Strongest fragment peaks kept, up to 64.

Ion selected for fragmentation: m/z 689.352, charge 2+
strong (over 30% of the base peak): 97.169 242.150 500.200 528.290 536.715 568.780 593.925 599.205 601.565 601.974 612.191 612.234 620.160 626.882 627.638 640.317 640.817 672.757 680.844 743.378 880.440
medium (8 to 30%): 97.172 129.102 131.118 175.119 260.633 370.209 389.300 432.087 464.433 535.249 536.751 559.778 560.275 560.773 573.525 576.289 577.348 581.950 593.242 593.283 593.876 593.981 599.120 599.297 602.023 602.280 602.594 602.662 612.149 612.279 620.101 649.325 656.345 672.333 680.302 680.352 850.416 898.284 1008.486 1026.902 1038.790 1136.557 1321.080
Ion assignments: 175.119 y1; 528.290 y4; 656.345 y5; 743.378 y6; 880.440 y7; 1136.557 y9; 568.780 y9++; 242.150 b2; 370.209 b3; 850.416 b7; 559.778 y9-H2O++; 680.352 parent-H2O++; 680.844 parent-NH3++; 560.275 y9-H2O++ 13C
Putative peptide: LQQQHSQPQQR - very strong
Formula: C56H92N22O19; Explained intensity: 28%; Bond coverage: 7 of 10; Source protein: Moody, isoform C (moody, M9MS14); Protein positions: 510-520; Organism: Drosophila melanogaster; Observed mass: 1376.689 Da; Residues whose order the peaks leave open: L1-Q2, P8-Q10

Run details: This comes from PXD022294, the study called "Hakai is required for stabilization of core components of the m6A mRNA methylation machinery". Taxon: Drosophila melanogaster. Sample conditions: strain: S2R+; material: cells; genotype: control knockdown (lacZ dsRNA). The proteins had been digested by trypsin. Note that the data were acquired on Q Exactive Plus with HCD fragmentation.